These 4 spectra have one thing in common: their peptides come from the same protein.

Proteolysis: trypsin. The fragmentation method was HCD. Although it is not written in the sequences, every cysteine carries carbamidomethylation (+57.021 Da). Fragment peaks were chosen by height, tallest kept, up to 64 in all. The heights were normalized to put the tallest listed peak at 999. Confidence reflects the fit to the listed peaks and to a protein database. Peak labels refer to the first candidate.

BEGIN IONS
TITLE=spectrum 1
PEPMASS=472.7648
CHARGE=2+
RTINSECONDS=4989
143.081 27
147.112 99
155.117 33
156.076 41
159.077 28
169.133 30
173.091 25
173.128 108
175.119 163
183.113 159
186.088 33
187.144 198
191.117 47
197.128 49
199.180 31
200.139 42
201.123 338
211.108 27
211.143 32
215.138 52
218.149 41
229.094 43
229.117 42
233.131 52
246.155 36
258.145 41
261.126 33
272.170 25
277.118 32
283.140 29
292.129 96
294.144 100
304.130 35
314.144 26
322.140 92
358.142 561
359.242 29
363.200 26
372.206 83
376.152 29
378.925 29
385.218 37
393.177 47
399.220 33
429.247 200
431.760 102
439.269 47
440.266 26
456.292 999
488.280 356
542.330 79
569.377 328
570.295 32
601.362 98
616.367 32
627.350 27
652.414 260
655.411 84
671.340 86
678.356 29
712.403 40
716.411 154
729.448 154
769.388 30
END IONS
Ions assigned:
  175.119 y1
  246.155 y2
  359.242 y3
  456.292 y4
  569.377 y5
  716.411 y6
  229.117 b2
  376.152 b3
  439.269 y4-NH3
  652.414 y6-CH4SO
  211.108 b2-H2O
  358.142 b3-H2O
  201.123 a2
  211.143 internal LP
  233.131 internal M[+15.9949]L-CO
  261.126 internal M[+15.9949]L
Peptide: EVM[+15.9949]LPLAR
Certainty: confident

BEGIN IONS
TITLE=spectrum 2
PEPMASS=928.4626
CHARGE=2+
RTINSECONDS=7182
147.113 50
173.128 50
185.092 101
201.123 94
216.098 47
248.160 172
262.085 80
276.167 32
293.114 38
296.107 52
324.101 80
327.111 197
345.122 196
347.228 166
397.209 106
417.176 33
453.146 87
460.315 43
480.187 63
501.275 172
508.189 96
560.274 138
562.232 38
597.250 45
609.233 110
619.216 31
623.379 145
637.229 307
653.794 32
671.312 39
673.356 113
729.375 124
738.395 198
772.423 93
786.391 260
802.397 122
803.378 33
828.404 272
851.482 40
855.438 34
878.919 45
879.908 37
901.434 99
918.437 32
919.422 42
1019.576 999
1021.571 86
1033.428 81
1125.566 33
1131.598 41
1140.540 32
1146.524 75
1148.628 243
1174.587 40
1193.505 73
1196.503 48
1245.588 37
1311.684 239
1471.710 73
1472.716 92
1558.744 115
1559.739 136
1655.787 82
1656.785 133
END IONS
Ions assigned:
  147.113 y1
  248.160 y2
  347.228 y3
  460.315 y4
  623.379 y5
  738.395 y6
  851.482 y7
  1019.576 y9
  1148.628 y10
  1311.684 y11
  1471.710 y12
  1558.744 y13
  1655.787 y14
  828.404 y14^2
  878.919 y15^2
  201.123 b2
  1131.598 y10-NH3
  173.128 a2
  185.092 internal PS
  293.114 internal YE
  296.107 internal CY-CO
  324.101 internal CY
  327.111 internal PSC-H2O
  345.122 internal PSC
  397.209 internal PALD
  453.146 internal CYE
  508.189 internal PSCY
  560.274 internal PALDY
  637.229 internal PSCYE
  673.356 internal PALDYI
  1472.716 y12 isotope
  1559.739 y13 isotope
  1656.785 y14 isotope
Peptide: VTPSCYEPALDYIVTK
Certainty: confident

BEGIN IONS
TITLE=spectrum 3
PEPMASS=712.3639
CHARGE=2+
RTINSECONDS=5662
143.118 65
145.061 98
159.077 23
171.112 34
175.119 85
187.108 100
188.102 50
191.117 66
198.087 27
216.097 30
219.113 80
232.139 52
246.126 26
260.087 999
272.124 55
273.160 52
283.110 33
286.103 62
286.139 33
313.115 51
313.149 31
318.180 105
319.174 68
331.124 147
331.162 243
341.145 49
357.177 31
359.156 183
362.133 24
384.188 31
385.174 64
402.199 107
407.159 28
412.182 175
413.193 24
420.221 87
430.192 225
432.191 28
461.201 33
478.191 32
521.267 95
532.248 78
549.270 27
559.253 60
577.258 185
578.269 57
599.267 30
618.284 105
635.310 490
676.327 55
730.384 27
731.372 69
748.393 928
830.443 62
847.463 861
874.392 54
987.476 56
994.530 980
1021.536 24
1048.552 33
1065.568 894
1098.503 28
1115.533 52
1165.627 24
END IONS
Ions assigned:
  175.119 y1
  232.139 y2
  319.174 y3
  420.221 y4
  521.267 y5
  635.310 y6
  748.393 y7
  847.463 y8
  994.530 y9
  1065.568 y10
  145.061 b2
  260.087 b3
  359.156 b4
  430.192 b5
  577.258 b6
  676.327 b7
  618.284 y6-NH3
  730.384 y7-H2O
  731.372 y7-NH3
  830.443 y8-NH3
  341.145 b4-H2O
  412.182 b5-H2O
  559.253 b6-H2O
  987.476 b10-NH3
  331.162 a4
  402.199 a5
  549.270 a6
  143.118 internal VA-CO
  171.112 internal VA
  188.102 internal NT-CO
  191.117 internal AF-CO
  198.087 internal NT-H2O
  216.097 internal NT
  219.113 internal AF
  272.124 internal GDV
  286.139 internal DVA
  318.180 internal VAF
Peptide: SGDVAFVINTTSGR
Certainty: confident

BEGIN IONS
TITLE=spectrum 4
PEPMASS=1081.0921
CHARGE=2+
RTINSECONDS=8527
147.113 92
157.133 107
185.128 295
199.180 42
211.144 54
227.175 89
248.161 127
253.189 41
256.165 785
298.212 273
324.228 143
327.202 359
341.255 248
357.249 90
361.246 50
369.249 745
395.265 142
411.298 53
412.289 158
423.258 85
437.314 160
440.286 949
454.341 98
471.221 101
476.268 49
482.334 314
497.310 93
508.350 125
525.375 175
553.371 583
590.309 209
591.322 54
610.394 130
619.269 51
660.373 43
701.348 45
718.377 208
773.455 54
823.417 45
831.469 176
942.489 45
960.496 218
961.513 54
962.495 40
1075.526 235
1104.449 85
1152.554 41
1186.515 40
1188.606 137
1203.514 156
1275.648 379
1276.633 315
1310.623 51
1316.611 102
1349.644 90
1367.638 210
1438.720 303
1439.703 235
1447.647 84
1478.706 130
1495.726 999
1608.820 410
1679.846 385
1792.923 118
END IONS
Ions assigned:
  147.113 y1
  248.161 y2
  361.246 y3
  476.268 y4
  590.309 y5
  718.377 y6
  831.469 y7
  960.496 y8
  1075.526 y9
  1188.606 y10
  1275.648 y11
  1438.720 y12
  1495.726 y13
  1608.820 y14
  1679.846 y15
  1792.923 y16
  185.128 b2
  256.165 b3
  369.249 b4
  482.334 b5
  553.371 b6
  701.348 y6-NH3
  942.489 y8-H2O
  1478.706 y13-NH3
  157.133 a2
  341.255 a4
  454.341 a5
  525.375 a6
  199.180 internal LL-CO
  227.175 internal LL
  298.212 internal ALL
  411.298 internal LLAI
  471.221 internal LQND
Peptide: IAALLAIGYSLDELQNDITK
Certainty: confident

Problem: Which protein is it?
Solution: Carbamoyl phosphate synthase large subunit (carB, A0A1Z3NB39, Bdellovibrio bacteriovorus).

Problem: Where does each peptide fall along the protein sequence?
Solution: IAALLAIGYSLDELQNDITK (322-341), VTPSCYEPALDYIVTK (342-357), EVMLPLAR (946-953), SGDVAFVINTTSGR (998-1011).

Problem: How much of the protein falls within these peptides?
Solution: Covered residues: 58/1064 (5%).